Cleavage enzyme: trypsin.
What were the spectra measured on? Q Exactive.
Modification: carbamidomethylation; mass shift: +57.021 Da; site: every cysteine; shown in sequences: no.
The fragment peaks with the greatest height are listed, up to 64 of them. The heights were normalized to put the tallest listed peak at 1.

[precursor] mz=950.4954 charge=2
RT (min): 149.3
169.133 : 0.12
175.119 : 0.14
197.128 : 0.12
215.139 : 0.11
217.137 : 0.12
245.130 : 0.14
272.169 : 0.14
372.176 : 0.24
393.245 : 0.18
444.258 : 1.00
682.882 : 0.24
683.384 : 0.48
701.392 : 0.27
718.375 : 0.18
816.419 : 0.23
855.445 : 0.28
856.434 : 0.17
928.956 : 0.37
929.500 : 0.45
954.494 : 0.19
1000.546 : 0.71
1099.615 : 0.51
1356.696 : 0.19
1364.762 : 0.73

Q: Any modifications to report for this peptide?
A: No, none.

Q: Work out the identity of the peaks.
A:
175.12,y1
444.26,y4
701.39,y7
816.42,y8
929.50,y9
1000.55,y10
1099.62,y11
1356.70,y13
245.13,b2
683.38,y7-H2O
217.14,a2

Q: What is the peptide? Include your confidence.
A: {"IMLDAEQVALDSGIPATR": "99%"}

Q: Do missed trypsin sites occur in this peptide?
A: No, none.

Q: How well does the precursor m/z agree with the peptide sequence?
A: theoretical_mz=950.4959; error=-0.5 ppm.

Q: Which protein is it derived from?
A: NAD-dependent epimerase/dehydratase domain-containing protein (PA5343, Q9HTL5), residues 137 to 154.

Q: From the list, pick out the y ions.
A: y1, y4, y7, y8, y9, y10, y11 and y13.